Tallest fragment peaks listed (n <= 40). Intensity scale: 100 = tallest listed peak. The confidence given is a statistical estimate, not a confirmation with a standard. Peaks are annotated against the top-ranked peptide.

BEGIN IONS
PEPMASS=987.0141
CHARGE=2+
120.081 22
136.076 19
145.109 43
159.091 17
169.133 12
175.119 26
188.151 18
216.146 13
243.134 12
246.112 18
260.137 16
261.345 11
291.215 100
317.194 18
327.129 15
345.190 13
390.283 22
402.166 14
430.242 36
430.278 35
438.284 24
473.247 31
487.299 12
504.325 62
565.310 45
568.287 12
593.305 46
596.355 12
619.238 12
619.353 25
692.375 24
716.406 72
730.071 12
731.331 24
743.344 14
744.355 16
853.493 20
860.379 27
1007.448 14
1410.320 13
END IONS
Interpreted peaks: 120.081 -> imm(F), 145.109 -> cleaved tag, 188.151 -> a1, 216.146 -> b1, 291.215 -> y1, 317.194 -> a2, 345.190 -> b2, 438.284 -> y2, 473.247 -> b3, 731.331 -> b5, 853.493 -> y6, 860.379 -> b6, 1007.448 -> b7
Best match: (itraq4)-AEQEEEFISNTLFK(itraq4) (prob. 90%)
Molecular formula: C83[13C]6H137N19[15N]2O29 | Precursor error: +5.2 ppm | Matched intensity: 37% | Backbone bonds with an ion: 9 of 13 | Species: Mus musculus | Observed mass: 1972.014 Da | Order not shown by the fragments: S9-L12

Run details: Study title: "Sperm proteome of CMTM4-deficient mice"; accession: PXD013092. Sample from Mus musculus. The sample: material: sperm; itraq mix: Cmtm4 knockout and wild type. The proteins had been digested by trypsin. Mass spectrometer used: Q Exactive.